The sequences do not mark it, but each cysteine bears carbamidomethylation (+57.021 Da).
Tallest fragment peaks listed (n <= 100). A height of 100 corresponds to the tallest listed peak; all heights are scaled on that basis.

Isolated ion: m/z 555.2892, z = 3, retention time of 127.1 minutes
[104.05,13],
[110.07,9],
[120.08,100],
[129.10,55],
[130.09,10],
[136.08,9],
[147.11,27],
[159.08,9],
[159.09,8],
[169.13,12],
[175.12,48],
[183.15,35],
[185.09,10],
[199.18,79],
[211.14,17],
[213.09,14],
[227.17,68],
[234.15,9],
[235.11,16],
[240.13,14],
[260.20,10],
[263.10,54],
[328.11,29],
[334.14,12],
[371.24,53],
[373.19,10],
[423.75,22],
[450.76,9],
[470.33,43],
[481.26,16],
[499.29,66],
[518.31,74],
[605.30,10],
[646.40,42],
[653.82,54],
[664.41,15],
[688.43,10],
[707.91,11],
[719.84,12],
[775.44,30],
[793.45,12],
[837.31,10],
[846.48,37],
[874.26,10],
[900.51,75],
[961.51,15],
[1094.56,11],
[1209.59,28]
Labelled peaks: 199.18 is a2+ | 227.17 is b2+ | 129.10 is y1-H2O+ | 653.82 is y11++ | 470.33 is y4+ | 775.44 is y7-H2O+ | 328.11 is int. PDD | 1209.59 is y10+ | 147.11 is y1+ | 664.41 is y6+ | 104.05 is imm(M) | 793.45 is y7+ | 1094.56 is y9+ | 260.20 is y2+ | 605.30 is y10++ | 130.09 is y1-NH3+ | 110.07 is imm(H) | 159.09 is imm(W)
Match: IIMPDDWEGHPLLK
Probability correct: 0.99
Modified residues: none
Calculated monoisotopic mass: 1662.8440 Da
Error: +1.1 ppm
Intensity explained: 38%
Bond coverage: 9 of 13
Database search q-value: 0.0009
Measured neutral mass: 1662.846 Da

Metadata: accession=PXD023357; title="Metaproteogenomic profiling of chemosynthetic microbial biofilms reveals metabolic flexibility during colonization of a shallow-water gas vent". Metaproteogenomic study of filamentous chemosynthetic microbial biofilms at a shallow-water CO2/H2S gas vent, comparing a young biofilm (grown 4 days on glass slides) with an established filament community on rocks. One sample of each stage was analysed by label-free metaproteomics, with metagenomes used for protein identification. Experimental condition: organism: microbial mat metagenome (Epsilon- and Gammaproteobacteria); material: filamentous microbial biofilm; setting: shallow-water marine gas vent, about 3 m depth; extract: total protein, Laemmli buffer and urea, in-gel trypsin digest; method: label-free nanoLC-MS/MS, C18, Q Exactive HF, data-dependent acquisition. For digestion, trypsin was used.